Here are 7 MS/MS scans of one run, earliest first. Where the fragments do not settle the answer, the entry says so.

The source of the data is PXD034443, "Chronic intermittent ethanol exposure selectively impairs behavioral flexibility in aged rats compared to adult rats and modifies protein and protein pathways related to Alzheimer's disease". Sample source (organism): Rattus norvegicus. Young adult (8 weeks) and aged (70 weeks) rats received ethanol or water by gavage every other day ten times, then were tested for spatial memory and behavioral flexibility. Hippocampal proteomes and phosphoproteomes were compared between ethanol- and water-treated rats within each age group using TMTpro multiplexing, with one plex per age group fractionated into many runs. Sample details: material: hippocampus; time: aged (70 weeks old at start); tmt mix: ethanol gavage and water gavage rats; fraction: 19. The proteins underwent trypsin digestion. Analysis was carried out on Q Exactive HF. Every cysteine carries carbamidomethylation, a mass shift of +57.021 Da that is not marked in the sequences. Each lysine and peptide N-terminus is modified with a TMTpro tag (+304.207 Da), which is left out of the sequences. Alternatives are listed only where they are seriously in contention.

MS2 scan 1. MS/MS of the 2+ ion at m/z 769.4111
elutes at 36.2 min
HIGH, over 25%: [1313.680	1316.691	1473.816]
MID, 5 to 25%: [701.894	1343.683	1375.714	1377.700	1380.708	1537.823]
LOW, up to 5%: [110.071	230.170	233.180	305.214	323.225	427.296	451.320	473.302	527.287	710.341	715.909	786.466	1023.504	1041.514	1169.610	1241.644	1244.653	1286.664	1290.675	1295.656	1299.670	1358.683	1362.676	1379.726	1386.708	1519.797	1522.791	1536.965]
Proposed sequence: GM[Oxidation]NEALEK, carrying a sodium ion in place of a proton (+21.982 Da) at an undetermined site (prob. 25%) or something unlisted (prob. 75%)
Matched peaks: intact tag at 305.214 | y1 at 451.320 | y4 at 786.466 | b7-CH4SO at 1023.504 | prec at 1537.823

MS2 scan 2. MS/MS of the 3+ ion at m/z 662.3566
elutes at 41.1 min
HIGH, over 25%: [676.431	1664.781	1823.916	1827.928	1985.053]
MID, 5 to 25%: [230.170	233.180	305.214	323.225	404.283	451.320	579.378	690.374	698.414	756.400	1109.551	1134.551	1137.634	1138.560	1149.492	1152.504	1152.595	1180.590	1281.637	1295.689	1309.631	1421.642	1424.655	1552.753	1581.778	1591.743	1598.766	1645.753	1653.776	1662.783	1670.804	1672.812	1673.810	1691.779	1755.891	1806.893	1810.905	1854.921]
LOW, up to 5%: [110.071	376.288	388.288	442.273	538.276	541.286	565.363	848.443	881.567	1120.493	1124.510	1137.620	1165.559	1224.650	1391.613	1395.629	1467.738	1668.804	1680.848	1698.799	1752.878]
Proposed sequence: not identified

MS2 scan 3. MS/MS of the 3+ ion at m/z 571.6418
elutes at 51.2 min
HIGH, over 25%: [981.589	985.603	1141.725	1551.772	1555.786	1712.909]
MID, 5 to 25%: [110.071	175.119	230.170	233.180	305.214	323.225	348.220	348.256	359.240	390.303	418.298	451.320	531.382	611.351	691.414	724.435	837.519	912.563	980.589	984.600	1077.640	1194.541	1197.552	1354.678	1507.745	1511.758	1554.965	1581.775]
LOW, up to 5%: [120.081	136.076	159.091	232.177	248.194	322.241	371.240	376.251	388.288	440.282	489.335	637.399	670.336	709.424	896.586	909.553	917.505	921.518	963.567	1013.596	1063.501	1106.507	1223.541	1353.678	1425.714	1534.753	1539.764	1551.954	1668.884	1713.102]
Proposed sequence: no confident match

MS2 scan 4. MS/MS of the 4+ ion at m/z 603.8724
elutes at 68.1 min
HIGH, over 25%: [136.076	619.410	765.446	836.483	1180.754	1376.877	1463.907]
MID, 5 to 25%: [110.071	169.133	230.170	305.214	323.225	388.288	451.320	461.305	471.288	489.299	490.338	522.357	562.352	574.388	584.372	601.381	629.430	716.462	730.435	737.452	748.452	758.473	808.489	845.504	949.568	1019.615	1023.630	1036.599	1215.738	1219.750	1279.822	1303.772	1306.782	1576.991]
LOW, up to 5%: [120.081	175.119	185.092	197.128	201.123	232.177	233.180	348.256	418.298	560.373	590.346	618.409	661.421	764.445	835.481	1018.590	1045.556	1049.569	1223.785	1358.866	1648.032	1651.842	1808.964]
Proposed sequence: PSLYALSPVKEPAK (prob. 99%)
Calculated mass: 2411.4610 Da
Cleavages seen: 11 of 13
Residues the ladder does not order: P1-S2, L3-Y4
Matched peaks: Imm-Y at 136.076 | internal PV-CO at 169.133 | internal SP at 185.092 | internal PV at 197.128 | internal SL at 201.123 | intact tag at 305.214 | y1 at 451.320 | a2 at 461.305 | b2-H2O at 471.288 | b2 at 489.299 | y2 at 522.357 | internal KE at 562.352 | a3 at 574.388 | b3-H2O at 584.372 | y3 at 619.410 | internal PVK at 629.430 | internal VKE at 661.421 | internal SPVK at 716.462 | y4-H2O at 730.435 | a4 at 737.452 | y4 at 748.452 | internal PVKE at 758.473 | b4 at 765.446 | a5 at 808.489 | b5 at 836.483 | b6 at 949.568 | b7-H2O at 1018.590 | b7 at 1036.599 | y5 at 1180.754 | y6 at 1279.822 | y7-H2O at 1358.866 | y7 at 1376.877 | y8 at 1463.907 | y9 at 1576.991 | y10 at 1648.032

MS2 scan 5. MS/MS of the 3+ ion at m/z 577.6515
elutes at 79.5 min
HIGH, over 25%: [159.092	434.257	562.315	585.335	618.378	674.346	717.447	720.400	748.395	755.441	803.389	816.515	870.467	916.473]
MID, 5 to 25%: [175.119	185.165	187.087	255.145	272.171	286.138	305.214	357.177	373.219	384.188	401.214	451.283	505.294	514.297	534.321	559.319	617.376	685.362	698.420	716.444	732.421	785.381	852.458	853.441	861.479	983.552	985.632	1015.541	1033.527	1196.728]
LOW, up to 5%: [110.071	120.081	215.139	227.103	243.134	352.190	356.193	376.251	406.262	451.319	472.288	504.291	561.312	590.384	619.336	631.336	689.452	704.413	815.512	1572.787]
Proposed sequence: EQWLN[Deamidated]GLALPER (prob. 98%)
Calculated mass: 1729.9324 Da
Cleavages seen: 10 of 11
Residues the ladder does not order: P10-E11
Matched peaks: Imm-W at 159.092 | y1 at 175.119 | internal PE at 227.103 | internal LN[Deamidated]G at 286.138 | intact tag at 305.214 | internal N[Deamidated]GLA at 357.177 | y3-NH3 at 384.188 | y3 at 401.214 | a1 at 406.262 | b1 at 434.257 | y4 at 514.297 | a2 at 534.321 | b2 at 562.315 | y5 at 585.335 | y6 at 698.420 | a3 at 720.400 | b3 at 748.395 | y7 at 755.441 | y8-H2O at 852.458 | y8-NH3 at 853.441 | b4 at 861.479 | y8 at 870.467 | y9 at 983.552 | b6 at 1033.527

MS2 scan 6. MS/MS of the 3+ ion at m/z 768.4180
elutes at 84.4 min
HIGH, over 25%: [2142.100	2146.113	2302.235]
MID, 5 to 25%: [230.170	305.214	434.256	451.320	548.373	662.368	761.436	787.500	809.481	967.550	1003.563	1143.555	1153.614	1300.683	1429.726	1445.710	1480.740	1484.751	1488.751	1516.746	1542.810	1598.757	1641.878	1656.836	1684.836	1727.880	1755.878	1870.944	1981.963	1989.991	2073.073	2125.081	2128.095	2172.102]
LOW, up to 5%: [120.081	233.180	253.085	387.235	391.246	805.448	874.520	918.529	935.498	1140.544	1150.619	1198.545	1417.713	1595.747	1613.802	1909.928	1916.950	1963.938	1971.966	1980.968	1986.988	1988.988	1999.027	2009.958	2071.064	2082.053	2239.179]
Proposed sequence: EIDVLEFGESAPAAPK with a sodium ion in place of a proton (+21.982 Da); the site is not settled (prob. 90%)
Matched peaks: Imm-F at 120.081 | intact tag at 305.214 | b1 at 434.256 | y1 at 451.320 | y2 at 548.373 | b3 at 662.368 | b4 at 761.436 | y5 at 787.500 | b5 at 874.520 | y15^2+ at 935.498 | b6 at 1003.563 | y9 at 1153.614 | y10 at 1300.683 | a10 at 1417.713 | y11 at 1429.726 | b10 at 1445.710 | a11 at 1488.751 | b11 at 1516.746 | y12 at 1542.810 | b12 at 1613.802 | y13 at 1641.878 | a13 at 1656.836 | b13 at 1684.836 | a14 at 1727.880 | b14 at 1755.878

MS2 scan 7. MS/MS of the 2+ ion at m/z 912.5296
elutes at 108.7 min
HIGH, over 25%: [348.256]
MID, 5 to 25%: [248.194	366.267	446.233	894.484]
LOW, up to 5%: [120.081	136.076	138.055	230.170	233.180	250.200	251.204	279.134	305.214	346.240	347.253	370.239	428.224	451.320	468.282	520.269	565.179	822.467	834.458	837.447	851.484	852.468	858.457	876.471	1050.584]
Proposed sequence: SVMSIIDVVAILPY (prob. 30%) or SVMSLIDVVAILPY (prob. 30%) or something unlisted (prob. 40%)
Mass alone cannot separate the I and L versions.
Matched peaks under the best match: Imm-Y at 136.076 | y2 at 279.134 | intact tag at 305.214 | b5 at 822.467 | b7 at 1050.584